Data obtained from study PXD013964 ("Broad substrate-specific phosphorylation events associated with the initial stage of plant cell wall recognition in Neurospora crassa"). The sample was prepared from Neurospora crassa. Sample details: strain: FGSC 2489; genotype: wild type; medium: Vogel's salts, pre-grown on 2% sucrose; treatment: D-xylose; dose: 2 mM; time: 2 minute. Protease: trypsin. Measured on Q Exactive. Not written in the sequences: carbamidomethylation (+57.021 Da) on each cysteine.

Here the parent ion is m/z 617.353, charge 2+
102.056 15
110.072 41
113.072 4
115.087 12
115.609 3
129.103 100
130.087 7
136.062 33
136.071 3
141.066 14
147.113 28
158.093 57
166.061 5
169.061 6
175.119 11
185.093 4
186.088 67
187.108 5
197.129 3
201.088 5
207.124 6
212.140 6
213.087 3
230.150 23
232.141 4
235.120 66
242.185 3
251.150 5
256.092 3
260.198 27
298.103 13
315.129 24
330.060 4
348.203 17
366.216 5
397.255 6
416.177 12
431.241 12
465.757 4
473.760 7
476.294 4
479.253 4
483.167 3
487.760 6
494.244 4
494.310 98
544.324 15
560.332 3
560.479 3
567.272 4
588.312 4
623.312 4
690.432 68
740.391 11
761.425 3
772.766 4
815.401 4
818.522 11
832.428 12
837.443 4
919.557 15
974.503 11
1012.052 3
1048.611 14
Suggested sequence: NAETKPVPHIK (high, 99%)
Mods: none; Formula: C55H92N16O16; Calculated monoisotopic mass: 1232.6877 Da; Explained intensity: 83%; Backbone bonds with an ion: 9 of 10; Source protein: Cytochrome c oxidase subunit 4, mitochondrial (cox-4, P06809); Protein positions: 32-42; Taxon: Neurospora crassa; Neutral mass: 1232.691 Da; Specificity: one end was not made by the enzyme; Residues the ladder does not order: P6-V7
Fragment annotation: 129.103: y1-H2O, 494.310: y4, 690.432: y6, 186.088: b2, 235.120: PH internal, 158.093: a2, 110.072: H immonium, 147.113: y1, 260.198: y2, 315.129: b3, 230.150: TK internal, 348.203: PHI internal, 544.324: PVPHI internal, 102.056: E immonium, 919.557: y8, 1048.611: y9, 298.103: b3-NH3, 416.177: b4, 431.241: PVPH internal, 974.503: b9, 740.391: b7, 818.522: y7, 130.087: y1-NH3, 169.061: b2-NH3, 207.124: PH-CO internal, 487.760: b9++, 397.255: y3, 212.140: TK-H2O internal, 251.150: HI internal, 201.088: AE internal, 476.294: y4-H2O, 837.443: b8, 623.312: b6-H2O, 197.129: PV internal, 560.332: y10++, 242.185: y2-H2O